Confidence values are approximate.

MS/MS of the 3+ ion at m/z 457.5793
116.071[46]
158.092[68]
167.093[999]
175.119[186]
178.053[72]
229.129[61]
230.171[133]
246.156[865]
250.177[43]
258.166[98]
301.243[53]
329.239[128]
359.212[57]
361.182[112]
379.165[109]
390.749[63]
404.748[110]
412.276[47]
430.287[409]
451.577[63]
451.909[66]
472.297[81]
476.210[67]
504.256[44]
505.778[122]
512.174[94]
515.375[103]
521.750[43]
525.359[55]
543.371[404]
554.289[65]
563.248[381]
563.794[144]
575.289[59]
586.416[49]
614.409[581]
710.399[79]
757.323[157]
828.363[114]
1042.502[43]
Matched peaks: 175.119 [y1 +R]; 246.156 [y2 +A]; 361.182 [y3 +D]; 476.210 [y4 +D]; 563.248 [y5 +S]; 757.323 [y6 +H[+57.0215]]; 379.165 [y6(2+)]; 828.363 [y7 +A]; 1042.502 [y9 +TI]; 521.750 [y9(2+)]; 329.239 [b1 +[+229.1629]-V]; 430.287 [b2 +T]; 543.371 [b3 +I]; 614.409 [b4 +A]; 404.748 [b5(2+) +H[+57.0215]]; 505.778 [b7(2+) +SD]; 158.092 [y1-NH3]; 229.129 [y2-NH3]; 412.276 [b2-H2O]; 525.359 [b3-H2O]; 554.289 [b8-H2O(2+)]; 301.243 [a1]; 515.375 [a3]; 586.416 [a4]; 451.577 [prec-H2O(3+)]; 451.909 [prec-NH3(3+)]; 512.174 [internal-H[+57.0215]SDD]; 230.171 [whole tag]
Peptide candidates:
  [+229.1629]-VTIAH[+57.0215]SDDAR: fairly confident
Modified residues: a TMT 6/10/11-plex tag on the N-terminus and carbamidomethylation on H5 | Molecular formula: C54[13C]4H96N17[15N]O20 | Calculated monoisotopic mass: 1369.7153 Da | Precursor mass error: +0.6 ppm | Intensity explained: 72% | Cleavages seen: 9 of 9 | Protein match: Fibrocystin-L (CHLRE_07g340450v5, A0A2K3DKH4) | Taxon: Chlamydomonas reinhardtii

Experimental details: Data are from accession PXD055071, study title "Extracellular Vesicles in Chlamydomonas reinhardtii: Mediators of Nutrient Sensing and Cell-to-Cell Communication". Sample source (organism): Chlamydomonas reinhardtii. Protein cleavage by trypsin. Mass spectrometer: Orbitrap Fusion. Fragmentation method: HCD.